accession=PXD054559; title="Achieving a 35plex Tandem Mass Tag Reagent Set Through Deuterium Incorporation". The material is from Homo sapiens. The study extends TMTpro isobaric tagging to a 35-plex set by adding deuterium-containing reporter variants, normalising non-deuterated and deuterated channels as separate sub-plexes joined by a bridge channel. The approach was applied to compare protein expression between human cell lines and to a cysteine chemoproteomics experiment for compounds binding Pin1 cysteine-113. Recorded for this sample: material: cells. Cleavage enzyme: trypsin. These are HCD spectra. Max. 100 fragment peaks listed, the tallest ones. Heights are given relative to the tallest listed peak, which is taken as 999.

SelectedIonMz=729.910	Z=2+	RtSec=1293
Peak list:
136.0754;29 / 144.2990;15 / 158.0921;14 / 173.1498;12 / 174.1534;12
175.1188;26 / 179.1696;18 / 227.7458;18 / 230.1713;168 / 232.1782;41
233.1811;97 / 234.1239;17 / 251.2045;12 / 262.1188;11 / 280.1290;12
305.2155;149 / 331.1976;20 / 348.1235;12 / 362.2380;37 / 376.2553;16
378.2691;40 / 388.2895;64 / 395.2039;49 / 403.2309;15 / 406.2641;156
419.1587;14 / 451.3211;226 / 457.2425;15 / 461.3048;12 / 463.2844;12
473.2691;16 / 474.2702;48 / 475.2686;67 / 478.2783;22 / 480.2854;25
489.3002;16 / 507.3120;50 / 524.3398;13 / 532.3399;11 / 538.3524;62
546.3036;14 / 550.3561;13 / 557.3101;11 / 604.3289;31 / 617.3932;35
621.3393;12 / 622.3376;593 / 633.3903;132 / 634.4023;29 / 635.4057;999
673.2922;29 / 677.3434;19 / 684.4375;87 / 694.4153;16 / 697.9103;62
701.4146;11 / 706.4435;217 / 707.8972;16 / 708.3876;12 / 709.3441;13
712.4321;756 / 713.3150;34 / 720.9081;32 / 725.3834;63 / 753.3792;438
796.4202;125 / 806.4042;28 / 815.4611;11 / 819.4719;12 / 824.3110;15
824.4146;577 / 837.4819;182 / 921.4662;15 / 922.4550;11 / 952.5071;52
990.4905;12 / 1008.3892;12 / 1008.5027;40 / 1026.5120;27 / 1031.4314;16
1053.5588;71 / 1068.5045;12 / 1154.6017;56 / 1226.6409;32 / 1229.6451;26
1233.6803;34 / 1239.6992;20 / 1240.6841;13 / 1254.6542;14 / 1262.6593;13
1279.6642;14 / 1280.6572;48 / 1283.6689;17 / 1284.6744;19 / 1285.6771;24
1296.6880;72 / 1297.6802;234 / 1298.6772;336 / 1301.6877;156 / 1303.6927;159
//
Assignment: [+304.2071]-TTDMAPSK[+304.2071]
Confidence: near certain, 99%
Monoisotopic mass: 1457.8045 Da
Intensity explained: 54%
Cleavages seen: 7 of 7
Protein match: Microtubule-associated protein 4 (MAP4, P27816)
Location: 247-254
Observed mass: 1457.805 Da
Order not fixed by the main ion series: none
Fragment assignments: 305.2155 [intact tag], 348.1235 [internal TDM], 378.2691 [a1], 406.2641 [b1], 419.1587 [internal TDMA], 451.3211 [y1], 489.3002 [b2-H2O], 507.3120 [b2], 538.3524 [y2], 604.3289 [b3-H2O], 617.3932 [y3-H2O], 622.3376 [b3], 635.4057 [y3], 706.4435 [y4], 720.9081 [p-H2O^2], 725.3834 [a4], 753.3792 [b4], 796.4202 [a5], 806.4042 [b5-H2O], 819.4719 [y5-H2O], 824.4146 [b5], 837.4819 [y5], 921.4662 [b6], 952.5071 [y6], 990.4905 [b7-H2O], 1008.5027 [b7], 1053.5588 [y7]